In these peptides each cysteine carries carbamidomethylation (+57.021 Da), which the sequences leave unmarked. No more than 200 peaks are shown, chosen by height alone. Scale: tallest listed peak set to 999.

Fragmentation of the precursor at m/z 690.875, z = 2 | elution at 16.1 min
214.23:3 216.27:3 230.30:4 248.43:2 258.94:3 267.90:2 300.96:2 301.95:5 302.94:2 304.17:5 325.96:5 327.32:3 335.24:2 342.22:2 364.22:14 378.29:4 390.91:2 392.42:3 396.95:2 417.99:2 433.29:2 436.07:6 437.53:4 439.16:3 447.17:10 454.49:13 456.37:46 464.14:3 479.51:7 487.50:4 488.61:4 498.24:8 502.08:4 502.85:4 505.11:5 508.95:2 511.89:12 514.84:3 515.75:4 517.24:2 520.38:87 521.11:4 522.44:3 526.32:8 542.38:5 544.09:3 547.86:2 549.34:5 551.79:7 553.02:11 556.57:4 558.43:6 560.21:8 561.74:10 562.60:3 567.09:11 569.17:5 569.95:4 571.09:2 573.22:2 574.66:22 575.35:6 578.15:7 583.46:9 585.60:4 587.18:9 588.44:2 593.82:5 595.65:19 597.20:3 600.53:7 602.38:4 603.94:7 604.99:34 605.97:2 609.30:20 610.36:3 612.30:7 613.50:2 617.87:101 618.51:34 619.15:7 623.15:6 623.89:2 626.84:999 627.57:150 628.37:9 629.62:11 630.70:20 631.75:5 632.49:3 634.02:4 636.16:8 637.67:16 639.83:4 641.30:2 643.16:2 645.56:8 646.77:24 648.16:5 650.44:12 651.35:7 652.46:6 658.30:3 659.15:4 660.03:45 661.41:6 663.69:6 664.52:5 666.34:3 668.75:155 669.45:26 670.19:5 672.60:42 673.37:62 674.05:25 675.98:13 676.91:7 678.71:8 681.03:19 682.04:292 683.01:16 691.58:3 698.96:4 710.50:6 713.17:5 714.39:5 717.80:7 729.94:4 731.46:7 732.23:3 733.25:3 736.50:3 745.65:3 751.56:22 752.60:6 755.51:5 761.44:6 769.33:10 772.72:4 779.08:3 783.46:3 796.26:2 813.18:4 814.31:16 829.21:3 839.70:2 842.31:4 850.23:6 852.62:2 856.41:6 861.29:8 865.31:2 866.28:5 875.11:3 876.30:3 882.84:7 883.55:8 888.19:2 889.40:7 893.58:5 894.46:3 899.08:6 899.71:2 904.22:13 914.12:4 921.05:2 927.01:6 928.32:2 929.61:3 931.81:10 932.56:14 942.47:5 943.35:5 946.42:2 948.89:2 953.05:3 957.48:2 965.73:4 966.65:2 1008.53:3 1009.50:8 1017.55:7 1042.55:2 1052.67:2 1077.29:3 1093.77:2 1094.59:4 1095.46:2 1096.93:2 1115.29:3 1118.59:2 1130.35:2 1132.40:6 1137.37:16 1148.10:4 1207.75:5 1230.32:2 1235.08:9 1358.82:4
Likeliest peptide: DILRGAGADLHSR
Match probability: 90%
Calculated mass: 1379.7270 Da | Matched intensity: 44% | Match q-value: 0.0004 | Residues whose order the peaks leave open: D1-L3, R4-A8, D9-R13
Peaks accounted for: {"626.84": "y5", "520.38": "y10++", "682.04": "precursor-H2O++"}

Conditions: For digestion, trypsin was used. MS instrument: LTQ Orbitrap | fragmentation: CID. Low-resolution MS/MS; allow 0.5 m/z on fragment masses.